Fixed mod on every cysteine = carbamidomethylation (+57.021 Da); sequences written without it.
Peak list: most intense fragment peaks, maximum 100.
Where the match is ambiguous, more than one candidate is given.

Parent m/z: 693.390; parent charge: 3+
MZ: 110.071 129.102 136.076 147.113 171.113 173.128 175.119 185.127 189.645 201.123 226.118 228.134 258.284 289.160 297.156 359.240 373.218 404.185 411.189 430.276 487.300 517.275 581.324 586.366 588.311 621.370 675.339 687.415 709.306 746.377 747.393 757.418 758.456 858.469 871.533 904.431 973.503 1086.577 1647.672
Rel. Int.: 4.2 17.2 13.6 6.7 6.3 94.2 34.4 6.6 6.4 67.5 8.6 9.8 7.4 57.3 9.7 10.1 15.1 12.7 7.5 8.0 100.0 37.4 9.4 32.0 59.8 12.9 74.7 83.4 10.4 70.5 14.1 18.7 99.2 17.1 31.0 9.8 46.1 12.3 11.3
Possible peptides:
- LKEHIIGQ[Deamidated]ESAIATVGAAIR - probable
PTMs: deamidation on Q8
Species: Homo sapiens
Residues the ladder does not order: L1-I5, I6-A11, A18-I19
Peak assignments: {"H immonium": 110.071, "y1": 175.119, "VGA internal": 228.134, "y3": 359.240, "y4": 430.276, "y5": 487.300, "y6": 586.366, "b5": 621.370, "y7": 687.415, "y8": 758.456, "y9": 871.533}

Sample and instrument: The sample was sourced from Homo sapiens. Proteolysis was carried out with trypsin. Acquired with HCD fragmentation.